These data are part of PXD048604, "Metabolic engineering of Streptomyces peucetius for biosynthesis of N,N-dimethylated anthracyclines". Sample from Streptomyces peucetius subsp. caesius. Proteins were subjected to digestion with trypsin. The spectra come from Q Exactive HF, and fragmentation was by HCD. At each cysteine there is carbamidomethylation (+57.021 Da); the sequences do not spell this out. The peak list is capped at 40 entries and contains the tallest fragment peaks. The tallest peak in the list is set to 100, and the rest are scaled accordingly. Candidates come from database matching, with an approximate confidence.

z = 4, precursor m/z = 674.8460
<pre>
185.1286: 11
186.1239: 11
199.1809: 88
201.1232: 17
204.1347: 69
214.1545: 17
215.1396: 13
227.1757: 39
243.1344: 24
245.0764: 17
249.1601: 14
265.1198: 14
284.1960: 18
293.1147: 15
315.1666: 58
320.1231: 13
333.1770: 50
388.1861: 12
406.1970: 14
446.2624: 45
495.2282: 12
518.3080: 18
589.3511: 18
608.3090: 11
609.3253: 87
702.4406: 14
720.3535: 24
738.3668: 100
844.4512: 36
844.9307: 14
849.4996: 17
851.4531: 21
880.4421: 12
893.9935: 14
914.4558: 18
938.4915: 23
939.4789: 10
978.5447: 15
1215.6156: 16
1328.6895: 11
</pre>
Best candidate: ILGFDEKAFGHISTGGGASLEYLEGK
Confidence in the match: 90%
Not ruled out: none found
Calculated monoisotopic mass: 2695.3493 Da
Matched intensity: 79%
Cleavages seen: 11 of 25
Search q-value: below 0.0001
Measured neutral mass: 2695.355 Da
Residues the ladder does not order: F4-H11, S13-A18, G25-K26
Ions assigned: 204.1347 y2; 333.1770 y3; 446.2624 y4; 609.3253 y5; 738.3668 y6; 851.4531 y7; 938.4915 y8; 227.1757 b2; 284.1960 b3; 1215.6156 b11; 608.3090 b11++; 1328.6895 b12; 186.1239 y2-H2O; 315.1666 y3-H2O; 720.3535 y6-H2O; 914.4558 b19-H2O++; 199.1809 a2; 201.1232 int IS; 215.1396 int LE-CO; 243.1344 int LE; 245.0764 int DE; 265.1198 int EY-CO; 293.1147 int EY; 320.1231 int GFD; 388.1861 int LEY-H2O; 406.1970 int LEY